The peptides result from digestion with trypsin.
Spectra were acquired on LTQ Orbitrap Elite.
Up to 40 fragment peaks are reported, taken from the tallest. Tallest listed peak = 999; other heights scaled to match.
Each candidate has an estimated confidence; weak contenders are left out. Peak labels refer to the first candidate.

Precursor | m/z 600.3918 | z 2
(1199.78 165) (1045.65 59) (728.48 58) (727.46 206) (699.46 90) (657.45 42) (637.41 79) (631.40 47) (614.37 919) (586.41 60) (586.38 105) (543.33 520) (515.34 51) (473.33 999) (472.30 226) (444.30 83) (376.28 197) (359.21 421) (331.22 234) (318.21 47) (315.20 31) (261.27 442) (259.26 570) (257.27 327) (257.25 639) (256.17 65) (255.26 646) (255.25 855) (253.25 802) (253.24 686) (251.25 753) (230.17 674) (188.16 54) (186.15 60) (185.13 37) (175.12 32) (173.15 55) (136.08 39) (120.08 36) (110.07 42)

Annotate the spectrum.
  230.17 intact tag
  256.17 int. LAA
  331.22 a1
  359.21 b1
  376.28 y1
  444.30 a2
  472.30 b2
  473.33 y2
  515.34 a3
  543.33 b3
  586.38 a4
  586.41 y3
  614.37 b4
  657.45 y4
  699.46 a5
  727.46 b5
  728.48 y5
  1199.78 precursor

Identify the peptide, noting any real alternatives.
[TMT6plex]-ELAAIPK[TMT6plex] [99%]

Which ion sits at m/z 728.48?
m/z 728.48, ion y5, the last 5 residues (AAIPK), charge 1+.